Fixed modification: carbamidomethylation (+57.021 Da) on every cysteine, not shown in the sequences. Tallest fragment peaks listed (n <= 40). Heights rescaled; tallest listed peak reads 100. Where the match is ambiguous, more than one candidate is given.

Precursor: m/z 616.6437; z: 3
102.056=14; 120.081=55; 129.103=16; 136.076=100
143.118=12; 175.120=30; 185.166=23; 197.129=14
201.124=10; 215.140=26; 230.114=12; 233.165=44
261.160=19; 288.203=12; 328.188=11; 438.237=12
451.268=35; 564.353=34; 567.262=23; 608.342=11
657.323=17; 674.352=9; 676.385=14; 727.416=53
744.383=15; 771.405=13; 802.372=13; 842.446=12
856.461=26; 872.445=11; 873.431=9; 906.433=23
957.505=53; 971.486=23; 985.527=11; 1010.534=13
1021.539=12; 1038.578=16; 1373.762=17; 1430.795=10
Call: ELTQANYATEYLYLR 0.99
Modified residues: none
Formula: C84H126N20O27
Calculated mass: 1846.9101 Da
Precursor error: -0.5 ppm
Explained peaks:
102.056  a1
136.076  immonium Y
175.120  y1
215.140  a2
230.114  internal TQ
288.203  y2
451.268  y3
564.353  y4
657.323  b6
727.416  y5
802.372  b7-H2O
856.461  y6
957.505  y7
1010.534  y8-H2O

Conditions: The analysed material came from Trypanosoma brucei. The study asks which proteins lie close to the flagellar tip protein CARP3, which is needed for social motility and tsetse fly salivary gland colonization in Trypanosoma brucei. The sample: material: cells; time: bloodstream form. The peptides come from proteins digested with trypsin. The spectra were recorded on Q Exactive. Multiply charged fragments may be listed at their singly charged m/z, since the data were charge-deconvoluted.